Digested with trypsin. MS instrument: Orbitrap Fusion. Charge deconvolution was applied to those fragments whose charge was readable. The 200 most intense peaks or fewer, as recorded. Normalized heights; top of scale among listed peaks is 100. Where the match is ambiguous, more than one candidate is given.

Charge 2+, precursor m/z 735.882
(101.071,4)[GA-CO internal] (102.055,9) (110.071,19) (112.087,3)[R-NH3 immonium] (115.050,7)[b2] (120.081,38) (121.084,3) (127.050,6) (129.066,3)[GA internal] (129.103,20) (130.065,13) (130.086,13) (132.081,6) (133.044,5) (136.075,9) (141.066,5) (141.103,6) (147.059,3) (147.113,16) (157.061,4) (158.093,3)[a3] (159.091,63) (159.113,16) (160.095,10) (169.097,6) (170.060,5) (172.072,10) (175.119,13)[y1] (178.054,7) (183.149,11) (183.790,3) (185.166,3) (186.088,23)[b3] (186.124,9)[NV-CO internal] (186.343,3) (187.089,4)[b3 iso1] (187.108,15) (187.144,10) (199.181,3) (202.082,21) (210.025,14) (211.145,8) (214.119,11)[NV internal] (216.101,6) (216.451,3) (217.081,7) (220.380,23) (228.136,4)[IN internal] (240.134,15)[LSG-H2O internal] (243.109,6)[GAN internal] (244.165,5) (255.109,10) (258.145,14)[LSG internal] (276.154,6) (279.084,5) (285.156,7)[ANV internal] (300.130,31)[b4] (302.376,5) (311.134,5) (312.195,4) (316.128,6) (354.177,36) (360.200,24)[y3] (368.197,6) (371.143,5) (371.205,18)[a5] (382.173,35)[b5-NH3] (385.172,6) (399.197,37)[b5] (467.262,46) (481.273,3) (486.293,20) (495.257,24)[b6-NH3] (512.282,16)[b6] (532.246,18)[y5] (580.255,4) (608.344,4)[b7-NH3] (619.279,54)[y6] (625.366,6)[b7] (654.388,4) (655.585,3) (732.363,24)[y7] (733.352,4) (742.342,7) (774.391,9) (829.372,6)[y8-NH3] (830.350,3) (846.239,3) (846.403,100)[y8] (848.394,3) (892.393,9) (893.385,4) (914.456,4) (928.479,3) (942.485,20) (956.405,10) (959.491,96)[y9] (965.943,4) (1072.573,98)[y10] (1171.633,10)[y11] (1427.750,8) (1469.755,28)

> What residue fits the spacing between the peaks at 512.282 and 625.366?
gap=113.084; residue=leucine or isoleucine (L/I); residue mass=113.084

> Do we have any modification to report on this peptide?
Modifications to report: none.

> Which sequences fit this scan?
GGANVLINLSGDNAR
Posterior probability: 0.90